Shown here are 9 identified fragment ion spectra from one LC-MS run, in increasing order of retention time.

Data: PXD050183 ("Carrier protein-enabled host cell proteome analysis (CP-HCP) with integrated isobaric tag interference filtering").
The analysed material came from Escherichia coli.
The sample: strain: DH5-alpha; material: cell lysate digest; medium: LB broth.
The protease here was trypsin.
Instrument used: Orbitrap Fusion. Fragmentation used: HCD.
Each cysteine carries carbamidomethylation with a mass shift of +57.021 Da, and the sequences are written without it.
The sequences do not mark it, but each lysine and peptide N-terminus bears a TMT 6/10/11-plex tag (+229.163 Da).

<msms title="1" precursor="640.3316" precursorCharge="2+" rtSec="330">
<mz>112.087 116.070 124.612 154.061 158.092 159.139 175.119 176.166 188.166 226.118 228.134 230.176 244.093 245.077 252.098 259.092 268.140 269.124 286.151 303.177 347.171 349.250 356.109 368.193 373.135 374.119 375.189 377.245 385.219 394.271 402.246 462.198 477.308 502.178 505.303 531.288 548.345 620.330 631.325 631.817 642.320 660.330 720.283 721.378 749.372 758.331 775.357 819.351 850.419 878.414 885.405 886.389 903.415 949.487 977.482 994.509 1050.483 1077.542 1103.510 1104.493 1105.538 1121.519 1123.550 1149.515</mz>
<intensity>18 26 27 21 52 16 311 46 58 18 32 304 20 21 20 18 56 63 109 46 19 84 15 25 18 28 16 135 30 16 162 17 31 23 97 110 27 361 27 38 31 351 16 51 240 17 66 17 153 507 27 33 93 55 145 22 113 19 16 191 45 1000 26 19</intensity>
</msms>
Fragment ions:
y1 175.119
y2 303.177
y3 402.246
y4 531.288
y5 660.330
y6 775.357
y7 903.415
b1 377.245
b2 505.303
b3 620.330
b4 749.372
b5 878.414
b6 977.482
b7 1105.538
y1-NH3 158.092
y2-NH3 286.151
y3-NH3 385.219
y5-H2O 642.320
y6-NH3 758.331
y7-H2O 885.405
y7-NH3 886.389
a1 349.250
a2 477.308
a5 850.419
a6 949.487
a7 1077.542
parent-H2O^2 631.325
parent-NH3^2 631.817
internal VQ 228.134
internal QD 244.093
internal DE 245.077
internal EE 259.092
internal DEE-H2O 356.109
internal QDE 373.135
internal DEE 374.119
internal QDEE 502.178
immonium R-NH3 112.087
Peptide call: FQDEEVQR
Confidence: confident, 99%
Formula: C52[13C]4H87N14[15N]O19
Taxon: Escherichia coli
Order not shown by the fragments: none

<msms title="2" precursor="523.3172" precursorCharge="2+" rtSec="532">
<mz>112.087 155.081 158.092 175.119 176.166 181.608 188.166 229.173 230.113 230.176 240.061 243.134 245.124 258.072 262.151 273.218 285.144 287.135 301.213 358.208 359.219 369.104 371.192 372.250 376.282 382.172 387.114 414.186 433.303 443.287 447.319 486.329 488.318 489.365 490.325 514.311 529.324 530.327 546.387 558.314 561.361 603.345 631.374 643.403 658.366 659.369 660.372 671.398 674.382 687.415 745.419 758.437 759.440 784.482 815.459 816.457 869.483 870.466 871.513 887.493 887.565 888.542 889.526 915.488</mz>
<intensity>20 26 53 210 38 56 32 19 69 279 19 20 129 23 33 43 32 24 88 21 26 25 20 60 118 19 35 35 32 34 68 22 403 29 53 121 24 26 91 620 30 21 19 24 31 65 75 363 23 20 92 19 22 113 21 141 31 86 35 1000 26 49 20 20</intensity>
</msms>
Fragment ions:
y1 175.119
y2 262.151
y4 488.318
y5 603.345
y6 674.382
y7 745.419
b1 301.213
b2 372.250
b3 443.287
b4 558.314
b5 671.398
b6 784.482
b7 871.513
y1-NH3 158.092
y2-NH3 245.124
y3-NH3 358.208
a1 273.218
a5 643.403
parent-H2O^2 514.311
internal AADL 371.192
immonium R-NH3 112.087
Peptide call: AAADLISR
Confidence: confident, 99%
Formula: C42[13C]4H81N12[15N]O14
Taxon: Escherichia coli
Order not shown by the fragments: none

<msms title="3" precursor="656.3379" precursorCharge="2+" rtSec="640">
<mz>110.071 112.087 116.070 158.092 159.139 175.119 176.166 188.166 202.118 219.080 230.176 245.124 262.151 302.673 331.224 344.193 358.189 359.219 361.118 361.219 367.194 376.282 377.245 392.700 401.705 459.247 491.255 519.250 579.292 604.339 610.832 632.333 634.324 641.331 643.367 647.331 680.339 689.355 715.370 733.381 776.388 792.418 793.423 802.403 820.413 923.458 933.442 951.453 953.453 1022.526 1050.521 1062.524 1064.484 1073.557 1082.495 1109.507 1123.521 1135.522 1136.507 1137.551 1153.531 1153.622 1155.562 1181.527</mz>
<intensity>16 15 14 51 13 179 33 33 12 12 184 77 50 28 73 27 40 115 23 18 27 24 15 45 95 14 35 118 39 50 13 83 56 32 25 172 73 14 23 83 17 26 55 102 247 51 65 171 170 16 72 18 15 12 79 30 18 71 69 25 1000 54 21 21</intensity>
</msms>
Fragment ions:
y1 175.119
y2 262.151
y3 361.219
y5 579.292
y6 680.339
y7 793.423
y8 953.453
b1 359.219
b2 519.250
b3 632.333
b4 733.381
b5 820.413
b6 951.453
b7 1050.521
b8 1137.551
y1-NH3 158.092
y2-NH3 245.124
y3-NH3 344.193
y7-NH3 776.388
b4-H2O 715.370
b5-H2O 802.403
b6-H2O 933.442
a1 331.224
a2 491.255
a3 604.339
a5 792.418
a6 923.458
a7 1022.526
parent-H2O^2 647.331
internal SM 219.080
immonium R-NH3 112.087
Peptide call: ECITSMVSR
Confidence: confident, 99%
Formula: C50[13C]4H95N14[15N]O18S2
Taxon: Escherichia coli
Order not shown by the fragments: none

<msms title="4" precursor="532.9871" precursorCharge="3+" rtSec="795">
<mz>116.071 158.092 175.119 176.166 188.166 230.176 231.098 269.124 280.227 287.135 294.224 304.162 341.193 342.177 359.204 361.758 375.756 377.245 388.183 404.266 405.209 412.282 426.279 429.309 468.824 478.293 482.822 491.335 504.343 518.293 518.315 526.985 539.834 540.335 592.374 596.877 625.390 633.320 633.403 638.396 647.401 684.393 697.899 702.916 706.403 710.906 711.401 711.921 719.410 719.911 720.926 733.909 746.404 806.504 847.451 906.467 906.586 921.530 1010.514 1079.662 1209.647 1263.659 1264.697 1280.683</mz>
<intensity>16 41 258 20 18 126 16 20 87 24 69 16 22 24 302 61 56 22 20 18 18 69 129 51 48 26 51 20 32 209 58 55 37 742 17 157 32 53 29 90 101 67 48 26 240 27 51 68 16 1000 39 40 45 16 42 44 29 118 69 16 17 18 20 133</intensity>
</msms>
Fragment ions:
y1 175.119
y2 304.162
y3 405.209
y4 518.293
y5 633.320
y6 746.404
y7 847.451
y8 1010.514
b2^2 375.756
b3^2 426.279
b4^2 482.822
b5 1079.662
b5^2 540.335
b6^2 596.877
b7^2 647.401
b8^2 711.921
y1-NH3 158.092
y2-NH3 287.135
y3-NH3 388.183
b7-H2O^2 638.396
b8-H2O^2 702.916
parent-H2O^3 526.985
internal TE 231.098
Peptide call: KYTIDLTER
Confidence: confident, 99%
Formula: C66[13C]8H123N15[15N]2O21
Taxon: Escherichia coli
Order not shown by the fragments: none

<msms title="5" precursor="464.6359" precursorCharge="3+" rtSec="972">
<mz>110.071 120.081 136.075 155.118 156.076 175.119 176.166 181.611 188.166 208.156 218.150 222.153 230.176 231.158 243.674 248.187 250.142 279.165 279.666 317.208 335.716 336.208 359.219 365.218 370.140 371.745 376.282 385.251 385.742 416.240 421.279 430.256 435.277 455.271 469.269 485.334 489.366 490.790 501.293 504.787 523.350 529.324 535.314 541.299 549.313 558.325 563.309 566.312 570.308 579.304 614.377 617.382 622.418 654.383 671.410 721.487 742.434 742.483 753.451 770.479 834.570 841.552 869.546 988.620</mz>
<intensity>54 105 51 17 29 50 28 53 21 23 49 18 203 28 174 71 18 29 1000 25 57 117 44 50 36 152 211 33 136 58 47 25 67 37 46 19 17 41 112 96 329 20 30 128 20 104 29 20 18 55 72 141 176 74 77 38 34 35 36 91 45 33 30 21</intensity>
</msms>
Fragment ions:
y1 376.282
y2 523.350
y3 622.418
y4 721.487
y5 834.570
b2^2 222.153
b3 558.325
b3^2 279.666
b4 671.410
b4^2 336.208
b5 770.479
b5^2 385.742
b6 869.546
b6^2 435.277
y7-H2O 988.620
b3-NH3 541.299
b4-NH3 654.383
b5-NH3 753.451
a5 742.483
a6 841.552
immonium F 120.081
Peptide call: RGDIVVFK
Confidence: confident, 99%
Formula: C59[13C]8H112N14[15N]2O15
Taxon: Escherichia coli
Order not shown by the fragments: R1-G2

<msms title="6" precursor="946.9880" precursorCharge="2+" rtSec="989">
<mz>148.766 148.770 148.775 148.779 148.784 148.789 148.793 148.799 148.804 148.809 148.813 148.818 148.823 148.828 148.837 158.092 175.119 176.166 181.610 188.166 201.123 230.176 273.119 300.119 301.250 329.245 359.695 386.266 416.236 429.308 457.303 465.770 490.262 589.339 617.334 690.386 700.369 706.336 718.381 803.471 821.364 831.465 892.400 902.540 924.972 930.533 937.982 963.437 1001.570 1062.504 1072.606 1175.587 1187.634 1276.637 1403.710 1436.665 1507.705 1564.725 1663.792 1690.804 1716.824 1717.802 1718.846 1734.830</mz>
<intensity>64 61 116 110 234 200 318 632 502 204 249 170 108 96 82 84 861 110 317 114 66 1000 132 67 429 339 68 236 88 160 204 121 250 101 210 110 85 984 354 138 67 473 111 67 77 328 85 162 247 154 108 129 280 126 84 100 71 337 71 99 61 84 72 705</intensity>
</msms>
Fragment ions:
y1 175.119
y4 490.262
y6 706.336
y7 821.364
y8 892.400
y9 963.437
y10 1062.504
y11 1175.587
y12 1276.637
y13 1436.665
y14 1507.705
y15 1564.725
b1 329.245
b2 386.266
b3 457.303
b4 617.334
b5 718.381
b6 831.465
b7 930.533
b8 1001.570
b9 1072.606
b10 1187.634
b12 1403.710
b15 1718.846
y1-NH3 158.092
y2-NH3 273.119
b5-H2O 700.369
a3 429.308
a7 902.540
parent-H2O^2 937.982
internal TV 201.123
Peptide call: VGACTLVAADSETVDR
Confidence: confident, 99%
Formula: C75[13C]4H134N21[15N]O29S
Taxon: Escherichia coli
Order not shown by the fragments: S11-E12, T13-D15

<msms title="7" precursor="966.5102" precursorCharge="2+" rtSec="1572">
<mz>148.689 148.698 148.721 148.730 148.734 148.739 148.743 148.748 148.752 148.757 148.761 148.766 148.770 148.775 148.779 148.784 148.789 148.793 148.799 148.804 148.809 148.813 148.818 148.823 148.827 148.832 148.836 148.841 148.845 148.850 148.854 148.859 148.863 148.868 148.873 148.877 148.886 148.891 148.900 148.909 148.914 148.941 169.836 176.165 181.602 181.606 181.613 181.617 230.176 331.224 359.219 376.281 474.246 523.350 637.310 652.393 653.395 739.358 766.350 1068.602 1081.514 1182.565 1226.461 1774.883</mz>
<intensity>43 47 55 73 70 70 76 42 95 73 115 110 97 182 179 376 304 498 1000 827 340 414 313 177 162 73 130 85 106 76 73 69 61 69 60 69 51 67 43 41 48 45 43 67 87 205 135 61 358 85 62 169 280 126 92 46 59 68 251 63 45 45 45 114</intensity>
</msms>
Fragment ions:
y1 376.281
y2 523.350
y3 652.393
b1 359.219
b2 474.246
b3 637.310
b4 766.350
a1 331.224
Peptide call: EDYEVTGGTVEFK
Confidence: fairly confident, 90%
Formula: C81[13C]8H136N16[15N]2O29
Taxon: Escherichia coli
Order not shown by the fragments: V5-V10

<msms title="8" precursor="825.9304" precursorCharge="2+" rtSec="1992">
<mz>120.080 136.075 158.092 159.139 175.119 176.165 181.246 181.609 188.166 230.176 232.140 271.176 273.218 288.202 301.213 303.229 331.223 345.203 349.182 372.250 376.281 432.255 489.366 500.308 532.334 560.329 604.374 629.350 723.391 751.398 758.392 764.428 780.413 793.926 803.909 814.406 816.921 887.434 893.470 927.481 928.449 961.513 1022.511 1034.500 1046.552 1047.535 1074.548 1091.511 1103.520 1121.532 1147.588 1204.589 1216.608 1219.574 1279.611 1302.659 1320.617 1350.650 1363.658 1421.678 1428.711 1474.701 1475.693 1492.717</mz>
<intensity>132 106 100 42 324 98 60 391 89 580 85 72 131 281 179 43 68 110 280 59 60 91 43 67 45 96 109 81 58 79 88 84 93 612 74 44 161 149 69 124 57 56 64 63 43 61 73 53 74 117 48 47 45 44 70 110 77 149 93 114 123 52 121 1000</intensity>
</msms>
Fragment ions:
y1 175.119
y2 288.202
y6 764.428
y7 893.470
y8 1022.511
y10 1279.611
y11 1350.650
b1 301.213
b2 372.250
b3 500.308
b4 629.350
b5 758.392
b6 887.434
b7 1034.500
b8 1121.532
b10 1363.658
y1-NH3 158.092
y2-NH3 271.176
b8-H2O 1103.520
b9-H2O 1216.608
parent-H2O^2 816.921
immonium F 120.080
Peptide call: AAQEEEFSLELR
Confidence: confident, 99%
Formula: C69[13C]4H116N17[15N]O25
Taxon: Escherichia coli
Order not shown by the fragments: L9-E10

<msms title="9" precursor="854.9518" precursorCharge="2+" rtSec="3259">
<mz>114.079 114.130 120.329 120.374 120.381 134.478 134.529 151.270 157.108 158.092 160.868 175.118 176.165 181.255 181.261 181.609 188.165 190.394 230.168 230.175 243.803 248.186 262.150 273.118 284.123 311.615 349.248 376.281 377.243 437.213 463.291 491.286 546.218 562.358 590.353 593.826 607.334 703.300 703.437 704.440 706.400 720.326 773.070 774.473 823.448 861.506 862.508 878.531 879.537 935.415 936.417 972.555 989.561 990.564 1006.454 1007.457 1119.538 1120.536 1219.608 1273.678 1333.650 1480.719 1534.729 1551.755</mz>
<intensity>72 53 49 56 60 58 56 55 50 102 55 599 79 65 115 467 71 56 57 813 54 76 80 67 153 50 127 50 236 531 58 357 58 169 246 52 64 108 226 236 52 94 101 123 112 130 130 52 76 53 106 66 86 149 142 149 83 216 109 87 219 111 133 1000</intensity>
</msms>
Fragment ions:
y1 175.118
y3 437.213
y6 720.326
y8 935.415
y9 1006.454
y10 1119.538
b1 377.243
b2 491.286
b3 590.353
b4 703.437
b5 774.473
b6 861.506
b7 989.561
y1-H2O 157.108
y1-NH3 158.092
y2-NH3 273.118
y6-NH3 703.300
b7-NH3 972.555
a1 349.248
a2 463.291
a3 562.358
internal PAD 284.123
internal PADFD 546.218
intact tag 230.168
b6 iso1 862.508
y9 iso1 1007.457
Peptide call: FNVLASQPADFDR
Confidence: confident, 99%
Formula: C74[13C]4H118N19[15N]O23
Taxon: Escherichia coli
Order not shown by the fragments: P8-D10, F11-D12